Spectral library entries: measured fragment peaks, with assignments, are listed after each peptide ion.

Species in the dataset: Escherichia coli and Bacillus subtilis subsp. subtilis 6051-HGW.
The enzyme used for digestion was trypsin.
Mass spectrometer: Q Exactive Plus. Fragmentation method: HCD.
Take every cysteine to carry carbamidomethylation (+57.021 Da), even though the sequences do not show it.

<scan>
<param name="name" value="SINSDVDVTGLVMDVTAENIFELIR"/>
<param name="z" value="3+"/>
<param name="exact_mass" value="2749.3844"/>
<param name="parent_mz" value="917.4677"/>
<peakList>
<ion mz="136.08" intensity="13"/>
<ion mz="143.08" intensity="7"/>
<ion mz="143.12" intensity="11"/>
<ion mz="173.13" intensity="88" ann="a2"/>
<ion mz="175.12" intensity="77" ann="y1"/>
<ion mz="187.11" intensity="8"/>
<ion mz="187.14" intensity="14"/>
<ion mz="199.11" intensity="8"/>
<ion mz="201.12" intensity="38" ann="b2"/>
<ion mz="202.08" intensity="13" ann="internal NS"/>
<ion mz="217.08" intensity="9"/>
<ion mz="227.10" intensity="11"/>
<ion mz="247.07" intensity="10" ann="internal MD"/>
<ion mz="272.16" intensity="10" ann="internal TGL"/>
<ion mz="288.20" intensity="17" ann="y2"/>
<ion mz="308.67" intensity="9"/>
<ion mz="318.15" intensity="11"/>
<ion mz="346.14" intensity="30" ann="internal VMD"/>
<ion mz="371.23" intensity="14" ann="internal VTGL"/>
<ion mz="399.15" intensity="10"/>
<ion mz="401.29" intensity="34" ann="y3"/>
<ion mz="416.18" intensity="16" ann="internal NSDV"/>
<ion mz="530.33" intensity="49" ann="y4"/>
<ion mz="531.21" intensity="12"/>
<ion mz="598.29" intensity="13" ann="b6-H2O"/>
<ion mz="616.29" intensity="13" ann="b6"/>
<ion mz="677.40" intensity="62" ann="y5"/>
<ion mz="686.34" intensity="14"/>
<ion mz="702.36" intensity="10"/>
<ion mz="713.31" intensity="10" ann="b7-H2O"/>
<ion mz="731.33" intensity="11" ann="b7"/>
<ion mz="778.23" intensity="10"/>
<ion mz="790.49" intensity="20" ann="y6"/>
<ion mz="830.40" intensity="10" ann="b8"/>
<ion mz="904.53" intensity="63" ann="y7"/>
<ion mz="965.44" intensity="11"/>
<ion mz="988.47" intensity="20" ann="b10"/>
<ion mz="1033.56" intensity="93" ann="y8"/>
<ion mz="1083.52" intensity="11" ann="b11-H2O"/>
<ion mz="1104.60" intensity="91" ann="y9"/>
<ion mz="1205.65" intensity="100" ann="y10"/>
<ion mz="1304.72" intensity="20" ann="y11"/>
<ion mz="1419.75" intensity="50" ann="y12"/>
<ion mz="1550.78" intensity="47" ann="y13"/>
<ion mz="1649.86" intensity="12" ann="y14"/>
</peakList>
</scan>
ID confidence: 99%

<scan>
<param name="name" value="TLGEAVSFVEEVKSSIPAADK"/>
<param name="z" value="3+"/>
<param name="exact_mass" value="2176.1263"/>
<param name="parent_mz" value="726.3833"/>
<peakList>
<ion mz="179.60" intensity="2"/>
<ion mz="187.07" intensity="8" ann="internal GE"/>
<ion mz="187.14" intensity="100" ann="a2"/>
<ion mz="201.09" intensity="3" ann="internal EA"/>
<ion mz="201.12" intensity="3" ann="internal SI"/>
<ion mz="215.14" intensity="17" ann="b2"/>
<ion mz="229.31" intensity="2"/>
<ion mz="240.14" intensity="2" ann="internal PAA"/>
<ion mz="258.11" intensity="11" ann="internal GEA"/>
<ion mz="262.14" intensity="3" ann="y2"/>
<ion mz="272.16" intensity="6" ann="b3"/>
<ion mz="333.18" intensity="3" ann="y3"/>
<ion mz="348.33" intensity="3"/>
<ion mz="355.16" intensity="4" ann="internal PAAD"/>
<ion mz="357.61" intensity="2"/>
<ion mz="373.35" intensity="2"/>
<ion mz="419.86" intensity="3"/>
<ion mz="501.27" intensity="32" ann="y5"/>
<ion mz="637.34" intensity="3" ann="y12^2"/>
<ion mz="655.35" intensity="2"/>
<ion mz="687.36" intensity="5"/>
<ion mz="760.41" intensity="4" ann="y14^2"/>
<ion mz="773.85" intensity="2"/>
<ion mz="788.42" intensity="11" ann="y8"/>
<ion mz="803.92" intensity="14" ann="y15^2"/>
<ion mz="853.45" intensity="12" ann="y16^2"/>
<ion mz="888.98" intensity="10" ann="y17^2"/>
<ion mz="916.51" intensity="9" ann="y9"/>
<ion mz="974.41" intensity="3"/>
<ion mz="982.00" intensity="28" ann="y19^2"/>
<ion mz="1015.59" intensity="4" ann="y10"/>
<ion mz="1273.66" intensity="9" ann="y12"/>
<ion mz="1373.74" intensity="4"/>
<ion mz="1444.72" intensity="3"/>
<ion mz="1575.92" intensity="3"/>
<ion mz="1783.34" intensity="3"/>
</peakList>
</scan>
ID confidence: 99%

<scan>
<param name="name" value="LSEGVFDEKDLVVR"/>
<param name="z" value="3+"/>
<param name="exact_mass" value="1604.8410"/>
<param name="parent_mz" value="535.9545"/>
<peakList>
<ion mz="120.08" intensity="59" ann="immonium F"/>
<ion mz="125.11" intensity="11"/>
<ion mz="129.10" intensity="61"/>
<ion mz="130.51" intensity="6"/>
<ion mz="147.11" intensity="9"/>
<ion mz="149.04" intensity="29"/>
<ion mz="155.12" intensity="8"/>
<ion mz="173.13" intensity="70" ann="a2"/>
<ion mz="175.12" intensity="57" ann="y1"/>
<ion mz="185.41" intensity="6"/>
<ion mz="187.07" intensity="23" ann="internal EG"/>
<ion mz="189.09" intensity="11" ann="internal SE-CO"/>
<ion mz="201.12" intensity="39" ann="b2"/>
<ion mz="217.08" intensity="38" ann="internal SE"/>
<ion mz="221.08" intensity="11"/>
<ion mz="240.13" intensity="30"/>
<ion mz="251.15" intensity="26"/>
<ion mz="263.10" intensity="7" ann="internal FD"/>
<ion mz="274.10" intensity="54" ann="internal SEG"/>
<ion mz="274.19" intensity="14" ann="y2"/>
<ion mz="281.05" intensity="79"/>
<ion mz="286.14" intensity="11" ann="internal EGV"/>
<ion mz="299.06" intensity="100"/>
<ion mz="345.17" intensity="15"/>
<ion mz="365.23" intensity="10" ann="y6^2"/>
<ion mz="373.18" intensity="9"/>
<ion mz="373.26" intensity="28" ann="y3"/>
<ion mz="415.04" intensity="44"/>
<ion mz="420.75" intensity="28" ann="y7-H2O^2"/>
<ion mz="429.76" intensity="7" ann="y7^2"/>
<ion mz="486.34" intensity="49" ann="y4"/>
<ion mz="487.27" intensity="10" ann="y8^2"/>
<ion mz="503.11" intensity="16"/>
<ion mz="506.30" intensity="9"/>
<ion mz="560.80" intensity="76" ann="y9^2"/>
<ion mz="592.50" intensity="9"/>
<ion mz="601.37" intensity="68" ann="y5"/>
<ion mz="638.85" intensity="83" ann="y11^2"/>
<ion mz="690.38" intensity="14"/>
<ion mz="694.37" intensity="33" ann="y12-H2O^2"/>
<ion mz="703.37" intensity="65" ann="y12^2"/>
<ion mz="719.87" intensity="12"/>
<ion mz="729.46" intensity="39" ann="y6"/>
<ion mz="746.89" intensity="99" ann="y13^2"/>
<ion mz="858.50" intensity="47" ann="y7"/>
<ion mz="973.54" intensity="61" ann="y8"/>
<ion mz="1072.12" intensity="8"/>
<ion mz="1120.60" intensity="74" ann="y9"/>
<ion mz="1276.70" intensity="13" ann="y11"/>
<ion mz="1396.54" intensity="8"/>
<ion mz="1506.58" intensity="10"/>
<ion mz="1629.55" intensity="8"/>
</peakList>
</scan>
ID confidence: 99%

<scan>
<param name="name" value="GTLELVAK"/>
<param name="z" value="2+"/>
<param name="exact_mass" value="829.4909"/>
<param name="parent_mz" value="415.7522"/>
<peakList>
<ion mz="63.90" intensity="2"/>
<ion mz="69.05" intensity="3"/>
<ion mz="70.07" intensity="3"/>
<ion mz="72.08" intensity="11" ann="immonium V"/>
<ion mz="74.06" intensity="5" ann="immonium T"/>
<ion mz="84.04" intensity="4" ann="immonium E-H2O"/>
<ion mz="84.08" intensity="3" ann="immonium K-NH3"/>
<ion mz="86.06" intensity="17"/>
<ion mz="86.10" intensity="100" ann="immonium L/I"/>
<ion mz="88.04" intensity="5"/>
<ion mz="90.38" intensity="3"/>
<ion mz="94.99" intensity="2"/>
<ion mz="96.78" intensity="12"/>
<ion mz="113.07" intensity="13"/>
<ion mz="120.08" intensity="4"/>
<ion mz="129.07" intensity="3"/>
<ion mz="129.10" intensity="13" ann="y1-H2O"/>
<ion mz="130.09" intensity="4" ann="y1-NH3"/>
<ion mz="131.08" intensity="28" ann="a2"/>
<ion mz="133.06" intensity="4"/>
<ion mz="136.08" intensity="48"/>
<ion mz="147.11" intensity="11" ann="y1"/>
<ion mz="148.36" intensity="3"/>
<ion mz="159.08" intensity="13" ann="b2"/>
<ion mz="175.12" intensity="10"/>
<ion mz="177.68" intensity="2"/>
<ion mz="187.14" intensity="4" ann="internal TL-CO"/>
<ion mz="188.51" intensity="2"/>
<ion mz="197.13" intensity="3" ann="internal TL-H2O"/>
<ion mz="197.56" intensity="3"/>
<ion mz="213.16" intensity="2" ann="internal LV"/>
<ion mz="215.14" intensity="9" ann="internal TL"/>
<ion mz="218.15" intensity="17" ann="y2"/>
<ion mz="243.13" intensity="12" ann="internal LE"/>
<ion mz="249.16" intensity="27"/>
<ion mz="317.22" intensity="5" ann="y3"/>
<ion mz="342.20" intensity="4" ann="internal ELV"/>
<ion mz="356.22" intensity="4" ann="internal LEL"/>
<ion mz="406.75" intensity="3" ann="precursor-H2O^2"/>
<ion mz="430.30" intensity="20" ann="y4"/>
<ion mz="466.59" intensity="2"/>
<ion mz="519.53" intensity="3"/>
<ion mz="552.28" intensity="10"/>
<ion mz="553.28" intensity="15"/>
<ion mz="559.35" intensity="14" ann="y5"/>
<ion mz="604.21" intensity="3"/>
<ion mz="609.62" intensity="3"/>
</peakList>
</scan>
ID confidence: 99%